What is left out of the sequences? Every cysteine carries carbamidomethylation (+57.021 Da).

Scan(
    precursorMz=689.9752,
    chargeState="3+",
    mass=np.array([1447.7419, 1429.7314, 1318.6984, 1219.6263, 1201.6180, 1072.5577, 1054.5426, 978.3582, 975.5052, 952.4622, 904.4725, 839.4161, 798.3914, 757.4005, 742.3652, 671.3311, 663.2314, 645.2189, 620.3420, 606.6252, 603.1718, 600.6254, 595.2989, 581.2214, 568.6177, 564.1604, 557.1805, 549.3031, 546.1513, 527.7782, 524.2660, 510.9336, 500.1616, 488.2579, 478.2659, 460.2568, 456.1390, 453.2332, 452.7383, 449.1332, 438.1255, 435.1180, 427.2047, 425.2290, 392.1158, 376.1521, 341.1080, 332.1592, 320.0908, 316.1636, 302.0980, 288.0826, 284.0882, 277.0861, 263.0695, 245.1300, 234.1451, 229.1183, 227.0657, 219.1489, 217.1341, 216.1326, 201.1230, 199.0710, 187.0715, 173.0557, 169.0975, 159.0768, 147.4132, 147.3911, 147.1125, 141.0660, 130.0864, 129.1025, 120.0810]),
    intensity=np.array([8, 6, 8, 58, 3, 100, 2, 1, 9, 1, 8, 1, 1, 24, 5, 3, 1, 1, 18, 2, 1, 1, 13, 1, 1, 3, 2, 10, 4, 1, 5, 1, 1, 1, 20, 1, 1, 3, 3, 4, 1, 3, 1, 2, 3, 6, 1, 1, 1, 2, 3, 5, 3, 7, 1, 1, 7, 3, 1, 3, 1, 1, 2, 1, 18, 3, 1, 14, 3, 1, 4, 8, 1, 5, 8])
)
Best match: GEDGDM(ox)EVFPAFHAAPFSK
How sure: very high
Other contenders: -
Theoretical neutral mass: 2066.9044 Da | Mass error: -0.3 ppm | Share of listed intensity explained: 88% | From protein: 97 kDa heat shock protein isoform X1 (LOC113508321, A0A7E5X348) | Protein positions: 414-432 | Organism: Trichoplusia ni | Precursor neutral mass: 2066.904 Da
Annotation: 147.1125 = y1 | 234.1451 = y2 | 478.2659 = y4 | 549.3031 = y5 | 620.3420 = y6 | 757.4005 = y7 | 904.4725 = y8 | 452.7383 = y8(2+) | 975.5052 = y9 | 488.2579 = y9(2+) | 1072.5577 = y10 | 1219.6263 = y11 | 1318.6984 = y12 | 1447.7419 = y13 | 187.0715 = b2 | 302.0980 = b3 | 129.1025 = y1-H2O | 130.0864 = y1-NH3 | 216.1326 = y2-H2O | 460.2568 = y4-H2O | 1054.5426 = y10-H2O | 527.7782 = y10-H2O(2+) | 1201.6180 = y11-H2O | 1429.7314 = y13-H2O | 284.0882 = b3-H2O | 341.1080 = b4-H2O | 456.1390 = b5-H2O | 557.1805 = b6-CH4SO | 603.1718 = b6-H2O | 978.3582 = b9-H2O | 159.0768 = a2 | 169.0975 = int. PA | 173.0557 = int. DG | 201.1230 = int. EV-CO | 217.1341 = int. FP-CO | 229.1183 = int. EV | 245.1300 = int. FP | 263.0695 = int. DM(ox) | 277.0861 = int. M(ox)E | 288.0826 = int. DGD | 316.1636 = int. FPA | 320.0908 = int. GDM(ox) | 332.1592 = int. PFS | 376.1521 = int. M(ox)EV | 392.1158 = int. DM(ox)E | 435.1180 = int. DGDM(ox) | 449.1332 = int. GDM(ox)E | 524.2660 = int. PAFHA | 595.2989 = int. PAFHAA | 120.0810 = Imm-F

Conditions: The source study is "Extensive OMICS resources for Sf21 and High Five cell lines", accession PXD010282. The study covers Spodoptera frugiperda and Trichoplusia ni. The sample: strain: High Five; material: cells; extract: tryptic peptides, high pH reversed-phase prefractionated; method: MaxQuant Andromeda peak list, HCD FTMS. Enzymatic digestion was performed using trypsin. Where isotope peaks gave a fragment's charge, it was converted to its singly charged m/z.